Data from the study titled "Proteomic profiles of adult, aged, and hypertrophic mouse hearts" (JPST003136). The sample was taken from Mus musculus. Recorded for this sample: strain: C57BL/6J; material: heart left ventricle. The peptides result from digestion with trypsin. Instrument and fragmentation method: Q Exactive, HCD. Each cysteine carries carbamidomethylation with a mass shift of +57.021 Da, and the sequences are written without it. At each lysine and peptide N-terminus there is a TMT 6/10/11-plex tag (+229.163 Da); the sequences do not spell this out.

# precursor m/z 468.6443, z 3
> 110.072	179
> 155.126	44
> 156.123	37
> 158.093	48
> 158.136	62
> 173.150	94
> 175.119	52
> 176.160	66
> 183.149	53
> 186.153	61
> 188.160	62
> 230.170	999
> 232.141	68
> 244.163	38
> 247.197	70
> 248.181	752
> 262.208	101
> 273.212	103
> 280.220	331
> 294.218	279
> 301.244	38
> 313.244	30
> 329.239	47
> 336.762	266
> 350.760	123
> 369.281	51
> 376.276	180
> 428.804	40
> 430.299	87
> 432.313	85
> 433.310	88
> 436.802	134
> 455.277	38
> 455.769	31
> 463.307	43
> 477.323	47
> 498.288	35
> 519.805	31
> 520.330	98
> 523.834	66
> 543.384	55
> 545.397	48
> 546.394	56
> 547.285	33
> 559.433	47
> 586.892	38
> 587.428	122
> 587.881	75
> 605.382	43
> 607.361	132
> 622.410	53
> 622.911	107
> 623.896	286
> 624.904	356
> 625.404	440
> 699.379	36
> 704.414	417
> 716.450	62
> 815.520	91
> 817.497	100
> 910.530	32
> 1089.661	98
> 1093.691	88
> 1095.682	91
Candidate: KLPSGSK (prob. 0.99)
Modified residues: only the fixed ones | Formula: C55[13C]12H117N12[15N]3O16 | Calculated monoisotopic mass: 1402.9116 Da | Precursor error: -0.4 ppm | Share of listed intensity explained: 32% | Bond coverage: 6 of 6 | Neutral mass: 1402.911 Da | Specificity: one end was not made by the enzyme
Labelled peaks:
376.276,y1
463.307,y2
520.330,y3
607.361,y4
704.414,y5
817.497,y6
587.428,b1
294.218,b1²⁺
350.760,b2²⁺
559.433,a1
230.170,whole tag